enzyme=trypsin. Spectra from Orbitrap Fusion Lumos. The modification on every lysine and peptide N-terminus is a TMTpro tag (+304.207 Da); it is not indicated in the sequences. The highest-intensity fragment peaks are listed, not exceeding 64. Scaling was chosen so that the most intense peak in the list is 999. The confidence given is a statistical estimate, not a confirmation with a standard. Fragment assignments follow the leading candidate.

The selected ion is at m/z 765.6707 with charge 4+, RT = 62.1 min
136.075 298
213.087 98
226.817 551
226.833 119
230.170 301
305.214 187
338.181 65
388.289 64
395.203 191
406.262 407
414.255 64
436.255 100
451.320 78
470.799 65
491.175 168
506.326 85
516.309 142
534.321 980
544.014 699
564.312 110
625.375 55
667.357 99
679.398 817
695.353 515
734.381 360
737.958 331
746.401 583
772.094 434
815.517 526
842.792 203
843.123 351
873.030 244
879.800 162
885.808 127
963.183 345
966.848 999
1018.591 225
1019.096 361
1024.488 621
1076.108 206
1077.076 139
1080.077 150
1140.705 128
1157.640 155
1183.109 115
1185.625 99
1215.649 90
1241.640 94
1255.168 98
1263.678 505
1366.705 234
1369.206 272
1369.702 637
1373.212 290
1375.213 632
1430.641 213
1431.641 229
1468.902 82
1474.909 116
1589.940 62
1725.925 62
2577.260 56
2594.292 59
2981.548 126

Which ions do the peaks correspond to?
y_2 +YR: 338.181
y_3 +G: 395.203
y_4++ +K: 414.255
y_5++ +L: 470.799
y_7 +SI: 1140.705
y_9++ +GK: 815.517
y_9+++: 544.014
y_10++ +D: 873.030
y_12++ +YQ: 1018.591
y_12+++: 679.398
y_13++ +D: 1076.108
y_14++ +Y: 1157.640
y_14+++: 772.094
y_16++ +PD: 1263.678
y_16+++: 842.792
b_1 +T: 406.262
b_2 +Q: 534.321
b_4 +PD: 746.401
b_6 +YD: 1024.488
b_9 +YQD: 1430.641
y_16-NH3++: 1255.168
b_2-H2O: 516.309
a_2: 506.326
internal PD: 213.087
internal PDYD: 491.175
imm Y: 136.075
cleaved tag: 305.214
y_16+++ iso1: 843.123
y_12++ iso1: 1019.096
b_9 iso1: 1431.641

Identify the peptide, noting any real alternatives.
* TQPDYDYQDGKSILKGYR - 99%

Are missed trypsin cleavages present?
The chain stayed uncut after K11 and K15, which makes 2.

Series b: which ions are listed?
b1, b2, b4, b6 and b9.

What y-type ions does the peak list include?
y2, y3, y4, y5, y7, y9, y10, y12, y13, y14 and y16.

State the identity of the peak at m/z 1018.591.
Peak at m/z 1018.591, assigned y_12++: the last 12 residues (YQDGKSILKGYR), charge 2+.